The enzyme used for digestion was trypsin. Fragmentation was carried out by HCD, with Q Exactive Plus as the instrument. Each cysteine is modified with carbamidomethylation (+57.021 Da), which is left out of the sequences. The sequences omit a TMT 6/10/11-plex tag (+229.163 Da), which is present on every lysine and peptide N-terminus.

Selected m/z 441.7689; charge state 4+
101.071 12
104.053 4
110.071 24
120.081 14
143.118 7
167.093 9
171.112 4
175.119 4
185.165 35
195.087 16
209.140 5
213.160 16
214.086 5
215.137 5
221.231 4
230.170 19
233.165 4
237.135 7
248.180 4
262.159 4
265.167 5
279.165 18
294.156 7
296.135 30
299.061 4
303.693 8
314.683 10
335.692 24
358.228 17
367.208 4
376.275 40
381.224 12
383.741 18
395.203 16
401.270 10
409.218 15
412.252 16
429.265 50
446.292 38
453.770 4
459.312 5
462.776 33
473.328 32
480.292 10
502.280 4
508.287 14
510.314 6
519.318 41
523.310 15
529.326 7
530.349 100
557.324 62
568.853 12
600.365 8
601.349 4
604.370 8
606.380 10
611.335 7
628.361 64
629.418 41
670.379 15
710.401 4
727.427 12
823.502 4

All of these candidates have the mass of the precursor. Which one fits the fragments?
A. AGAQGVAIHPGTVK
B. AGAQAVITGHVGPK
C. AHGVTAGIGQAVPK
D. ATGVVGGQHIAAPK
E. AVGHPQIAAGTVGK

Option B, AGAQAVITGHVGPK.

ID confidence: very high, 99%
Fragment ions:
| m/z | ion |
|---|---|
| 376.275 | y1+ |
| 473.328 | y2+ |
| 530.349 | y3+ |
| 629.418 | y4+ |
| 383.741 | y5++ |
| 823.502 | y6+ |
| 412.252 | y6++ |
| 462.776 | y7++ |
| 519.318 | y8++ |
| 568.853 | y9++ |
| 604.370 | y10++ |
| 358.228 | b2+ |
| 429.265 | b3+ |
| 557.324 | b4+ |
| 628.361 | b5+ |
| 727.427 | b6+ |
| 453.770 | y7-H2O++ |
| 510.314 | y8-H2O++ |
| 611.335 | b5-NH3+ |
| 710.401 | b6-NH3+ |
| 401.270 | a3+ |
| 529.326 | a4+ |
| 600.365 | a5+ |
| 143.118 | AV-CO internal |
| 167.093 | GH-CO internal |
| 171.112 | AV internal |
| 185.165 | VI-CO internal |
| 195.087 | GH internal |
| 209.140 | HV-CO internal |
| 213.160 | VI internal |
| 215.137 | IT internal |
| 237.135 | HV internal |
| 294.156 | GHV internal |
| 296.135 | TGH internal |
| 395.203 | TGHV internal |
| 409.218 | ITGH internal |
| 101.071 | imm Q |
| 110.071 | imm H |
| 230.170 | whole tag |